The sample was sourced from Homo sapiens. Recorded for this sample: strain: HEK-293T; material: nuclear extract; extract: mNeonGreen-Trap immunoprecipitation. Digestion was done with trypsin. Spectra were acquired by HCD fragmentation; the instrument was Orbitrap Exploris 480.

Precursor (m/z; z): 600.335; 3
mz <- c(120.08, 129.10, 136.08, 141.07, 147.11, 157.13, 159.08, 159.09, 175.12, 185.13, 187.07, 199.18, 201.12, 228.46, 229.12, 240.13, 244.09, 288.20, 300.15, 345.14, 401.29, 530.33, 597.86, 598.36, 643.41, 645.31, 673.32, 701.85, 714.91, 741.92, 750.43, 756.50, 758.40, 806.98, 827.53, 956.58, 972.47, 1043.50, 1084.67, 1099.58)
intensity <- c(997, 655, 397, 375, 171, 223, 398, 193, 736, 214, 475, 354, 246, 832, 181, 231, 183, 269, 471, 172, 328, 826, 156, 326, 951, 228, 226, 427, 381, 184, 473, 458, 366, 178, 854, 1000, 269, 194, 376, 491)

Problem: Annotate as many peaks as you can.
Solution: y_8 at 956.58, y_5 at 643.41, y_7 at 827.53, y_4 at 530.33, y_1 at 175.12, b_2 at 187.07, y_13++ at 750.43, b_3 at 300.15, y_6 at 756.50, a_2 at 159.08, y_12++ at 714.91, y_9 at 1084.67, y_3 at 401.29, y_10-NH3++ at 598.36, b_9 at 972.47, y_2 at 288.20, internal DL-CO at 201.12, internal LA-CO at 157.13, internal LA at 185.13, b_10 at 1043.50, y_13-NH3++ at 741.92, internal DQ at 244.09, internal DL at 229.12, y_14++ at 806.98, internal TDQ at 345.14, y_10-H2O++ at 597.86

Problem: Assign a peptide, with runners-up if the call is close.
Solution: ADLATDQKEALLELLR
P(correct): 99%

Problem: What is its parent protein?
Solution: Bystin (BYSL, Q13895), residues 391 to 406.

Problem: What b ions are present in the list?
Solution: b2, b3, b9 and b10.